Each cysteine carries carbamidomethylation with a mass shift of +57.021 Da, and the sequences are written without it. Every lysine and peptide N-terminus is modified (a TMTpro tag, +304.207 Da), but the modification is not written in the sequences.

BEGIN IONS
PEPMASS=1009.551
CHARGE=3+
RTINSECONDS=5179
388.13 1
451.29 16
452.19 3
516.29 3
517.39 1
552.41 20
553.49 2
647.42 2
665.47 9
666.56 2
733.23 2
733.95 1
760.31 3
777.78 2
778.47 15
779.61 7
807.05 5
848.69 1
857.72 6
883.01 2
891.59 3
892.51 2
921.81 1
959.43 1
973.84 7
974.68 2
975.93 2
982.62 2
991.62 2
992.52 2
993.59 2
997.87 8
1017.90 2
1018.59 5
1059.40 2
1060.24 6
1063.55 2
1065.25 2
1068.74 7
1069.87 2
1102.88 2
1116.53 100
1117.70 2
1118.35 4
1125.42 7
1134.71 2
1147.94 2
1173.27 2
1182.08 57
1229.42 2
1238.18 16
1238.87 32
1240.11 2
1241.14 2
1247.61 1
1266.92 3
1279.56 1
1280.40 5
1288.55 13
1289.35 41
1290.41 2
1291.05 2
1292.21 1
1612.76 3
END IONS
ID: QLMDNEVLM(ox)AFTSYATIILTK
Match confidence: 98%
Modified residues: oxidation on M9
Chemical formula: C124[13C]14H226N26[15N]4O40S2
Monoisotopic mass: 3025.6365 Da
Cleavages seen: 10 of 20
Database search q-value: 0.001
Species: Mus musculus
Neutral mass: 3025.631 Da
Marked peaks: y1 (451.29); y2 (552.41); y3 (665.47); y4 (778.47); y5 (891.59); y7 (1063.55); y17^2 (1118.35); b8 (1247.61); b11 (1612.76); b11^2 (807.05); b14^2 (982.62); b15^2 (1017.90); b16^2 (1068.74); b18^2 (1182.08); b19^2 (1238.18); b20^2 (1288.55); y3-H2O (647.42); b7-H2O or b17-H2O^2 (1116.53); y1+i (452.19); y2+i (553.49); y3+i (666.56); y4+i (779.61)

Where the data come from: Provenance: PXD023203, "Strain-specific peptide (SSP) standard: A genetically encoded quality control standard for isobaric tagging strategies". Species of origin: Mus musculus. The sample: material: liver; mixed channels: liver from 8 mouse strains (129S1/SvImJ, A/J, C57BL/6J, CAST/EiJ, NOD/ShiLtJ, NZO/HlLtJ, PWK/PhJ, WSB/EiJ). The sample was digested using trypsin. Fragmentation was carried out by CID, with Orbitrap Eclipse as the instrument. Fragments were measured at unit resolution, so match them within 0.5 m/z.